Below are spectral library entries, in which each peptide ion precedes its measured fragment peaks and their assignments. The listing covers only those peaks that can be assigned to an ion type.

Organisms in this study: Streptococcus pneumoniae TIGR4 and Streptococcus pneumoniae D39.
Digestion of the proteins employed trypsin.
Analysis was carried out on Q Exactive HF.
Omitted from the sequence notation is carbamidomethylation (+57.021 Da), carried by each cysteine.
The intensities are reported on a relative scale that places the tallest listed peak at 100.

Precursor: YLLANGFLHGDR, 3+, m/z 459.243
120.081;100 "F immonium", 136.076;63 "Y immonium", 249.158;27 "a2", 597.307;20 "y5", 110.072;14 "H immonium", 484.226;13 "y4", 347.167;13 "y3", 915.445;9 "y8"
251.149;9 "int(LH)", 175.120;7 "y1", 485.238;7 "y9-NH3^2", 277.150;6 "b2"
Estimated probability: 99%

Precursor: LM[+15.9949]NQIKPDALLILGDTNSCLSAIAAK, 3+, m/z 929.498
1307.615;100 "y13", 616.312;68 "b5", 1253.672;59 "b11", 1140.595;52 "b10", 289.188;48 "y3", 503.224;40 "b4", 1034.523;38 "y10", 920.477;33 "y9"
833.456;30 "y8", 560.337;28 "y6", 402.272;25 "y4", 218.150;25 "y2", 1135.559;24 "y11", 261.125;21 "b2", 473.317;20 "y5", 1420.697;20 "y14"
284.124;20 "int(PDA)", 599.295;19 "b5-NH3", 673.434;16 "y7"
Estimated probability: 99%

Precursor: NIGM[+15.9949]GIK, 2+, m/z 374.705
200.139;100 "a2", 86.097;69 "L/I immonium", 457.275;37 "y5-CH4SO", 147.113;27 "y1", 130.088;22 "y1-NH3", 129.103;22 "y1-H2O", 521.278;20 "y5", 84.081;15 "K-NH3 immonium"
317.220;13 "y3", 260.194;6 "y2", 228.135;5 "b2", 400.257;5 "y4-CH4SO", 464.251;3 "y4"
Estimated probability: 99%